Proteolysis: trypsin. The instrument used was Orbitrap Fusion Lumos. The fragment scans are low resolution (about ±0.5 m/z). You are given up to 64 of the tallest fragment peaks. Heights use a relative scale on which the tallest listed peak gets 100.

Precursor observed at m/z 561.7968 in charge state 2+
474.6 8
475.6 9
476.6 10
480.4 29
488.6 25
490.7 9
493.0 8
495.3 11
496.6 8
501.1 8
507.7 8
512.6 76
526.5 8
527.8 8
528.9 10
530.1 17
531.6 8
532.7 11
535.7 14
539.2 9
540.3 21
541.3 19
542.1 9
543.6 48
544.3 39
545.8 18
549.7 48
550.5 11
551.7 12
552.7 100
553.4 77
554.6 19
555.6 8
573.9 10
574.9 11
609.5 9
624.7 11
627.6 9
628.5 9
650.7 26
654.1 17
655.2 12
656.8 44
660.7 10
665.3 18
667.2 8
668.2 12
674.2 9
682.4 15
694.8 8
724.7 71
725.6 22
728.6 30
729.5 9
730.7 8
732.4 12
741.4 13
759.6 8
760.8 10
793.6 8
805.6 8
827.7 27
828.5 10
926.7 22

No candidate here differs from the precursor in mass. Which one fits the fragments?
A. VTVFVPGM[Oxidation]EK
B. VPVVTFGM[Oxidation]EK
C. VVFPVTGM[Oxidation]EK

B, namely VPVVTFGM[Oxidation]EK. How many b and y ions match? 3 for A, 7 for B and 3 for C.

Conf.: 99%
Peak annotations: {"y4": 480.4, "y5": 627.6, "y6": 728.6, "y7": 827.7, "y8": 926.7, "y9(2+)": 512.6, "b5": 496.6, "p-H2O(2+)": 552.7, "y6 iso1": 729.5, "y7 iso1": 828.5}